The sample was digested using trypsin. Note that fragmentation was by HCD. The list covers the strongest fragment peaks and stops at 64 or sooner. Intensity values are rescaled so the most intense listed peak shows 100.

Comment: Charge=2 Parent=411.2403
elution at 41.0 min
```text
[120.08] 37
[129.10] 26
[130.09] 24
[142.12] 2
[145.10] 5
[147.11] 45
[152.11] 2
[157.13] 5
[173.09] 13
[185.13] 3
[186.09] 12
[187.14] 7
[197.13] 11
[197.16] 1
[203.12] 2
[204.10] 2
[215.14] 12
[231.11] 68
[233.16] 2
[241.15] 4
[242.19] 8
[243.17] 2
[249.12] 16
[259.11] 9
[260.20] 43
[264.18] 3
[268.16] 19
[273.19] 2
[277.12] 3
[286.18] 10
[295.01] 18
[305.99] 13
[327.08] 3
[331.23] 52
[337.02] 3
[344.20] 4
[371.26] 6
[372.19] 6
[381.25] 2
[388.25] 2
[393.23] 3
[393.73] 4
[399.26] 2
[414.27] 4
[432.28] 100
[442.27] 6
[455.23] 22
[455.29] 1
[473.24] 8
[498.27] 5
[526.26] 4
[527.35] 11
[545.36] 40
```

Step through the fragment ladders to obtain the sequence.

In neutral form, the 2+ precursor at m/z 411.2403 has a mass of 820.466 Da.

y ladder, read from the C-terminal end, beginning with water plus a proton (19.018):
y1 147.11: +128.09 = K
y2 260.20: +113.09 = L/I
y3 331.23: +71.03 = A
y4 432.28: +101.05 = T
y5 545.36: +113.08 = L/I
From: last y ion; to: whole peptide (MH+); difference: 276.11 = perhaps E + F (order unknown)

Combined: (276.11 Da)LTALK. These steps give only the mass of each gap. L stands for leucine or isoleucine, which have the same mass.

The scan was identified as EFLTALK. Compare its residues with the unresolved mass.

The gap of 276.11 is EF, calculated 276.111.
Whole peptide: calculated 820.469 Da, measured 820.466.

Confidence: very high
Assignments:
432.28: y4
331.23: y3
147.11: y1
260.20: y2
545.36: y5
120.08: F immonium
129.10: y1-H2O
130.09: y1-NH3
268.16: int(LTA-H2O)
249.12: a2
173.09: int(TA)
215.14: int(LT)
527.35: y5-H2O
197.13: int(LT-H2O)
286.18: int(LTA)
259.11: b2-H2O
242.19: y2-H2O
473.24: b4-H2O
187.14: int(LT-CO)
372.19: b3-H2O
157.13: int(AL-CO)
145.10: int(TA-CO)
414.27: y4-H2O
277.12: b2
185.13: int(AL)
264.18: y5-H2O++
399.26: int(LTAL)
273.19: y5++
243.17: y2-NH3